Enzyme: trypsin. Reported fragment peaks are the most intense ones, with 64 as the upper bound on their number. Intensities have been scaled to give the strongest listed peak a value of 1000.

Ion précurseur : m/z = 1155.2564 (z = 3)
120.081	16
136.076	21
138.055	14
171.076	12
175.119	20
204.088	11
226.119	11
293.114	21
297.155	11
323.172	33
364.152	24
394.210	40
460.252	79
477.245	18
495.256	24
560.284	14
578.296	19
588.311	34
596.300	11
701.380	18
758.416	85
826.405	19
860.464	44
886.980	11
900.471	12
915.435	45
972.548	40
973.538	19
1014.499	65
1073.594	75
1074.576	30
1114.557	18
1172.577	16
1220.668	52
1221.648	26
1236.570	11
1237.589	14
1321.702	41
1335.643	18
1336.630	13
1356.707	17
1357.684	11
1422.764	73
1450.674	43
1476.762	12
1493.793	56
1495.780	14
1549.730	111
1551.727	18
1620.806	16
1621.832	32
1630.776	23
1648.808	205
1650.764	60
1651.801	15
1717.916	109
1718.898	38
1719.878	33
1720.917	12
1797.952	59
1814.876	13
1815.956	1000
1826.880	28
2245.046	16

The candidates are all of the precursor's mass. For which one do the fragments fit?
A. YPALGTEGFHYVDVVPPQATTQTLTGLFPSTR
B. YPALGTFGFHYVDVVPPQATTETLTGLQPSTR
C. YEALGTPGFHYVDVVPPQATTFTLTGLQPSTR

C fits best.

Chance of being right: 99%
Assignments: 120.081 -> Imm-F | 136.076 -> Imm-Y | 175.119 -> y1 | 226.119 -> internal PQ | 293.114 -> b2 | 297.155 -> internal PQA | 323.172 -> internal PPQ | 364.152 -> b3 | 394.210 -> internal PPQA | 460.252 -> y4 | 495.256 -> internal PPQAT | 588.311 -> y5 | 758.416 -> y7 | 972.548 -> y9 | 1073.594 -> y10 | 1220.668 -> y11 | 1236.570 -> b11 | 1237.589 -> b23-H2O²⁺ | 1321.702 -> y12 | 1335.643 -> b12 | 1357.684 -> y25-H2O²⁺ | 1422.764 -> y13 | 1450.674 -> b13 | 1476.762 -> y14-NH3 | 1493.793 -> y14 | 1549.730 -> b14 | 1620.806 -> a15 | 1621.832 -> y15 | 1630.776 -> b15-H2O | 1648.808 -> b15 | 1718.898 -> y16 | 1797.952 -> y17-H2O | 1815.956 -> y17